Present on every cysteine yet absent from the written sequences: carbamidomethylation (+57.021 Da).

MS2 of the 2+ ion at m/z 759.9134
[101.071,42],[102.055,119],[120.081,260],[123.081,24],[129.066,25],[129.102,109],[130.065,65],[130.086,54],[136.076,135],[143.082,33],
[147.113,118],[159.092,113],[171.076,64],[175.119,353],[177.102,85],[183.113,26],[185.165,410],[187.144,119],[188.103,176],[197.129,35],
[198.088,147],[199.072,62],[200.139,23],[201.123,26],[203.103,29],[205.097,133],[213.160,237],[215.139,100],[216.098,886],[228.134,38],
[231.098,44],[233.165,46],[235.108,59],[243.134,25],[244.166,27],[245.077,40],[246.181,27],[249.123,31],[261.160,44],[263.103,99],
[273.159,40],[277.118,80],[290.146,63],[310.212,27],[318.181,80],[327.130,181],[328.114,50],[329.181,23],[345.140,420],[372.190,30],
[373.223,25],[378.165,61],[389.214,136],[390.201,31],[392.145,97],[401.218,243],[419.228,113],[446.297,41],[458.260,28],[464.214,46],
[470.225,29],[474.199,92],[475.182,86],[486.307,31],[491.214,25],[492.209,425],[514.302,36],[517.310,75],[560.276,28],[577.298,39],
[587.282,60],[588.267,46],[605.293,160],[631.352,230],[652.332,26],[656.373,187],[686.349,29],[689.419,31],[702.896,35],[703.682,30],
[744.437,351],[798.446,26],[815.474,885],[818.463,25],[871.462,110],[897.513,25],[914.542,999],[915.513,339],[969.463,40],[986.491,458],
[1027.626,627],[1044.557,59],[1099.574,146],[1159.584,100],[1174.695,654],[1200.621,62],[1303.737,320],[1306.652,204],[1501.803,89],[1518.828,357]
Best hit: NTEFIVALNKVDR
Confidence in the match: high
Chemical formula: C67H111N19O21
Calculated monoisotopic mass: 1517.8202 Da
Error: -5.2 ppm
Backbone bonds with an ion: 12 of 12
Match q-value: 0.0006
Precursor neutral mass: 1517.812 Da
Peak annotations:
- y1, 175.119
- y2, 290.146
- y3, 389.214
- y4, 517.310
- y5, 631.352
- y6, 744.437
- y7, 815.474
- y8, 914.542
- y9, 1027.626
- y10, 1174.695
- y11, 1303.737
- y12^2, 702.896
- b2, 216.098
- b3, 345.140
- b4, 492.209
- b5, 605.293
- y3-NH3, 372.190
- y7-NH3, 798.446
- y8-NH3, 897.513
- b2-H2O, 198.088
- b2-NH3, 199.072
- b3-H2O, 327.130
- b3-NH3, 328.114
- b4-H2O, 474.199
- b4-NH3, 475.182
- b5-H2O, 587.282
- b5-NH3, 588.267
- b6-H2O, 686.349
- b8-NH3, 871.462
- a2, 188.103
- a4, 464.214
- a5, 577.298
- precursor, 1518.828
- int(IV-CO), 185.165
- int(LN-CO), 200.139
- int(TE-CO), 203.103
- int(IV), 213.160
- int(LN), 228.134
- int(TE), 231.098
- int(FI-CO), 233.165
- int(EF-CO), 249.123
- int(FI), 261.160
- int(EF), 277.118
- int(TEF), 378.165
- int(EFI), 390.201
- imm(E), 102.055
- imm(F), 120.081

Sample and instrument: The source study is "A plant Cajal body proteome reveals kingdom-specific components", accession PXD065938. The sample was obtained from Nicotiana benthamiana. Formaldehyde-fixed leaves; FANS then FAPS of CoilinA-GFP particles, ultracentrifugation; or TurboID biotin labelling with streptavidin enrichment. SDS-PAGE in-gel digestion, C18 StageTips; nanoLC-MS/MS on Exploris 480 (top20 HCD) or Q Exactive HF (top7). Proteins were cut into peptides with trypsin. The peak lists were processed by MaxQuant, which moves fragments of known charge to their 1+ m/z.